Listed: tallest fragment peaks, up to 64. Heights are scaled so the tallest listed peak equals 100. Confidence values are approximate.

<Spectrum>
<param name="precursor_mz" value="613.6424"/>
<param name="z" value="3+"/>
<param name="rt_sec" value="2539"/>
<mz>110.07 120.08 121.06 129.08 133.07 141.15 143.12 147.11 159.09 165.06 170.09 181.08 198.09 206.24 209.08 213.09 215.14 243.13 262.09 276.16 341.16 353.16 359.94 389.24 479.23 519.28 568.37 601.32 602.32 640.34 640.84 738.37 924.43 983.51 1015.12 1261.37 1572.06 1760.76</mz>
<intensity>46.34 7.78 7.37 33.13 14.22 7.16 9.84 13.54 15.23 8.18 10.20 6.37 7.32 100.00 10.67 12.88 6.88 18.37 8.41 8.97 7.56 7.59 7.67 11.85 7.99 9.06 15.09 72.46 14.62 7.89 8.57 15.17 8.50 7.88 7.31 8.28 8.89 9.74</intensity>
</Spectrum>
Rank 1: GANM[Oxidation]GILEIWHPDIEK
How sure: 0.90
Runners-up: none in contention
Modified residues: oxidation on M4 | Elemental formula: C82H127N21O25S | Calculated monoisotopic mass: 1837.9033 Da | Explained intensity: 35% | Bonds covered: 7 of 15 | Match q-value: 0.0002 | Stretches of unproven order: G1-I6, L7-E8, I9-W10, P12-D13
Peak identities: 110.07 -> Imm-H, 147.11 -> y1, 159.09 -> Imm-W, 276.16 -> y2, 389.24 -> y3, 519.28 -> y8^2, 601.32 -> y5, 640.34 -> y10^2, 640.84 -> y10^2 13C, 738.37 -> y6

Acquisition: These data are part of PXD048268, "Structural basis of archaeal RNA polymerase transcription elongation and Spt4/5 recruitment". The sample was prepared from Pyrococcus furiosus. Experimental condition: strain: HisOnly; material: His-tag affinity eluate from cell lysate; genotype: plasmid expressing 6xHis-tag only; treatment: pulldown bait: His-tag only (control); time: 12 hours growth; medium: half-strength SME with yeast extract, peptone, pyruvate; setting: 95 °C, anaerobic. The digest was prepared with trypsin. Recorded on Q Exactive HF.